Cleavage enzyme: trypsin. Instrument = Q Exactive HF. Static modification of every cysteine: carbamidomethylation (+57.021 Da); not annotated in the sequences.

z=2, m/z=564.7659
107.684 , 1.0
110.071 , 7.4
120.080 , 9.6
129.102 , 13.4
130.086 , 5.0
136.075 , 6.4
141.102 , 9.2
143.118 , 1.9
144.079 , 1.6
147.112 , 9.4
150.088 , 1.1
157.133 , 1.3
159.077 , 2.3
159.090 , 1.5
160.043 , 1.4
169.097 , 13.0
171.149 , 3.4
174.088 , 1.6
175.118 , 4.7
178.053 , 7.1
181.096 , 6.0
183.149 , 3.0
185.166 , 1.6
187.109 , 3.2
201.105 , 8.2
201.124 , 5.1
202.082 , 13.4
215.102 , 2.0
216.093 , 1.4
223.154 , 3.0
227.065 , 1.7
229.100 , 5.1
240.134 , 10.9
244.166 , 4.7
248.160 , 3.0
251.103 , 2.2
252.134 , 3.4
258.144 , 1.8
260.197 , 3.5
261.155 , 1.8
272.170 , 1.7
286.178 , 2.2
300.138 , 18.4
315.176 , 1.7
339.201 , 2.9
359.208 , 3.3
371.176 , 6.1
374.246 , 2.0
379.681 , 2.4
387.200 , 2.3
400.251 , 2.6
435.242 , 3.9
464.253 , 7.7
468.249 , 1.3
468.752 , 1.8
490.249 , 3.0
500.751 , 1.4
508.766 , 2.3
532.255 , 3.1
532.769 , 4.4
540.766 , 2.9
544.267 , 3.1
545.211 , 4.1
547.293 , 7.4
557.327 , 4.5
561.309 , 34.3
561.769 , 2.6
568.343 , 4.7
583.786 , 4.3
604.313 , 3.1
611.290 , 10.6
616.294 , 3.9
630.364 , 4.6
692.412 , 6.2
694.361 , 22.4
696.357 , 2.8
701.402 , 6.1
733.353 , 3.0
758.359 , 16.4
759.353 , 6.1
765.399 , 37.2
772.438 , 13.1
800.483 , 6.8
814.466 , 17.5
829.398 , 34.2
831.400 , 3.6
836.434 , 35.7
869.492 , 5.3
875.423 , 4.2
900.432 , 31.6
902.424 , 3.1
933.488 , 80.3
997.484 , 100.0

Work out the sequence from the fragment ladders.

The precursor ion at m/z 564.7659 carries charge 2+, so its neutral mass is 1127.517 Da.

y series (read from the C-terminus; start 19.018, water plus a proton):
y1 147.112: +128.094 = K
y2 260.197: +113.085 = L/I
y4 464.253: +204.056 = possibly G + M(+15.99)
y5 611.290: +147.037 = M(+15.99)
y6 758.359: +147.069 = F
y7 829.398: +71.039 = A
y8 900.432: +71.034 = A
y9 997.484: +97.052 = P
Subtracting the last y ion from MH+: 131.04 = M

Start at 1.007 (a proton) and follow the b series from the N-terminus:
b2 229.100: +228.093 = possibly D + L/I, or E + V, or M + P, or N + N
b3 300.138: +71.038 = A
b4 371.176: +71.038 = A

The steps fix MPAAFM(+15.99)<gap 204.056>LK, where a mass stands for residues that they leave open. Mass does not tell L from I, so L stands for either.

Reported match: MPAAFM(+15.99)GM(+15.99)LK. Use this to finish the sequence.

204.056: GM(+15.99), 204.057 by calculation
Peptide mass: 1127.518 Da (calculated).

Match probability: 0.99
What each peak is: 120.080 (imm F) | 129.102 (y(1)-H2O) | 130.086 (y(1)-NH3) | 147.112 (y(1)) | 201.105 (a(2)) | 229.100 (b(2)) | 240.134 (int(PAA)) | 260.197 (y(2)) | 300.138 (b(3)) | 371.176 (b(4)) | 379.681 (y(6)(2+)) | 464.253 (y(4)) | 532.769 (prec-CH4SO(2+)) | 547.293 (y(5)-CH4SO) | 611.290 (y(5)) | 694.361 (y(6)-CH4SO) | 758.359 (y(6)) | 765.399 (y(7)-CH4SO) | 829.398 (y(7)) | 836.434 (y(8)-CH4SO) | 900.432 (y(8)) | 933.488 (y(9)-CH4SO) | 997.484 (y(9))